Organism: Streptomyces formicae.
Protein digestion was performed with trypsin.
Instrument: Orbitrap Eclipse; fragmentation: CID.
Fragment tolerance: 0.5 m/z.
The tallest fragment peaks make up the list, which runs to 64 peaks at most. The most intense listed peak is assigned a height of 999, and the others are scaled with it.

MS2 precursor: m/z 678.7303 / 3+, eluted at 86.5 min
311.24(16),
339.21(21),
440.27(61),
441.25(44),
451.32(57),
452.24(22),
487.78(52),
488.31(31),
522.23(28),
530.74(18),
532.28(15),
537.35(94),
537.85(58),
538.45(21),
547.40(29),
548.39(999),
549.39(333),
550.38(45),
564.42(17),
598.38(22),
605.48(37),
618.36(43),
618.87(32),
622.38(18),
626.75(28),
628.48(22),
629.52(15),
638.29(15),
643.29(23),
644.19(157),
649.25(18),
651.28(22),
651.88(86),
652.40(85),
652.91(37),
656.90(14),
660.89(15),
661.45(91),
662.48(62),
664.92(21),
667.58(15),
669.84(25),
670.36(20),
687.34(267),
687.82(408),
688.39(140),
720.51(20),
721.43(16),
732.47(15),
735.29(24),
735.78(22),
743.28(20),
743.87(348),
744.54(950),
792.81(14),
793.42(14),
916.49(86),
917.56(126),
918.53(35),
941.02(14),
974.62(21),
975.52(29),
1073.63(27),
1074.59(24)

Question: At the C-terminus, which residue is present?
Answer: Lysine (K)

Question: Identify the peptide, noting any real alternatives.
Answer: {"[TMTpro]-GAVLEEAVNDALPK[TMTpro]": "99%"}

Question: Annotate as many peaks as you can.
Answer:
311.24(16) [unknown],
339.21(21) [unknown],
440.27(61) [unknown],
441.25(44) [unknown],
451.32(57) [y1],
452.24(22) [y1 iso1],
487.78(52) [b7++],
488.31(31) [unknown],
522.23(28) [unknown],
530.74(18) [unknown],
532.28(15) [unknown],
537.35(94) [b8++],
537.85(58) [unknown],
538.45(21) [unknown],
547.40(29) [unknown],
548.39(999) [y2],
549.39(333) [y2 iso1],
550.38(45) [unknown],
564.42(17) [unknown],
598.38(22) [unknown],
605.48(37) [unknown],
618.36(43) [unknown],
618.87(32) [unknown],
622.38(18) [unknown],
626.75(28) [unknown],
628.48(22) [unknown],
629.52(15) [unknown],
638.29(15) [unknown],
643.29(23) [unknown],
644.19(157) [unknown],
649.25(18) [unknown],
651.28(22) [unknown],
651.88(86) [b10++],
652.40(85) [unknown],
652.91(37) [unknown],
656.90(14) [unknown],
660.89(15) [unknown],
661.45(91) [y3],
662.48(62) [unknown],
664.92(21) [unknown],
667.58(15) [unknown],
669.84(25) [unknown],
670.36(20) [unknown],
687.34(267) [unknown],
687.82(408) [b11++],
688.39(140) [unknown],
720.51(20) [unknown],
721.43(16) [unknown],
732.47(15) [unknown],
735.29(24) [unknown],
735.78(22) [unknown],
743.28(20) [unknown],
743.87(348) [b12++],
744.54(950) [unknown],
792.81(14) [unknown],
793.42(14) [unknown],
916.49(86) [unknown],
917.56(126) [unknown],
918.53(35) [unknown],
941.02(14) [unknown],
974.62(21) [b7],
975.52(29) [unknown],
1073.63(27) [b8],
1074.59(24) [unknown]

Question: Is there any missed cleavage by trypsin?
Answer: No, none.

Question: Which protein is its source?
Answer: Trigger factor (tig, A0ABY3WR90), residues 61 to 74.